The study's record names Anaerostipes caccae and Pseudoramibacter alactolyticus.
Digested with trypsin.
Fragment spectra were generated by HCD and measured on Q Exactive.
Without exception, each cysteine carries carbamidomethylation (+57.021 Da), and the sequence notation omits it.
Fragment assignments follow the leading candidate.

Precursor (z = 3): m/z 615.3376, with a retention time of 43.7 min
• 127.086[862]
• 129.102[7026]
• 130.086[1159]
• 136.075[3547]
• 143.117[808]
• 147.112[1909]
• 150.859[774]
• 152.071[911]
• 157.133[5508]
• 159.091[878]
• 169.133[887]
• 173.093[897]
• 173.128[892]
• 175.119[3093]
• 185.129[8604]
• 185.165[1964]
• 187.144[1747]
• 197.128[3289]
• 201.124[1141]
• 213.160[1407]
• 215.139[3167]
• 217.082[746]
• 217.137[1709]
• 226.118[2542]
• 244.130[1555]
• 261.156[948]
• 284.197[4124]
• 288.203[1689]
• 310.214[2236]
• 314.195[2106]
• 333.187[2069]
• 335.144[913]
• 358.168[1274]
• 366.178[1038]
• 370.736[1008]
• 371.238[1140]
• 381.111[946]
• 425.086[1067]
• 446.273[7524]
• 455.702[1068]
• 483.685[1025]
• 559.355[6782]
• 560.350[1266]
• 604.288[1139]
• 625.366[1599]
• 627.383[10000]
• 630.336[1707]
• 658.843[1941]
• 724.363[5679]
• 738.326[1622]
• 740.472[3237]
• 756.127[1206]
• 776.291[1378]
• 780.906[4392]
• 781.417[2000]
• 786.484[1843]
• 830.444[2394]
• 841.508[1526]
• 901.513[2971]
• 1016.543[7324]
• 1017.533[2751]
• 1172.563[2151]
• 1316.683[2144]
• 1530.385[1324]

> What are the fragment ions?
157.13 a2+, 173.13 internal LS-CO, 175.12 y1+, 185.13 b2+, 185.17 internal LV-CO, 201.12 internal LS, 213.16 internal LV, 244.13 internal DK, 284.20 b3+, 333.19 y3+, 446.27 y4+, 559.36 y5+, 630.34 y11++, 658.84 y12++, 724.36 y13++, 780.91 y14++, 786.48 y7+, 830.44 y15++, 901.51 y8+, 1016.54 y9+, 1172.56 b11+, 1316.68 y12+

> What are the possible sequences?
ALVIMGDKN[Deamidated]DNLILSAR (prob. 99%)

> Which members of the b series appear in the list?
b2, b3 and b11.

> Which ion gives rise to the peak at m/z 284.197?
The ion b3+ accounts for m/z 284.197: the first 3 residues (ALV), charge 1+.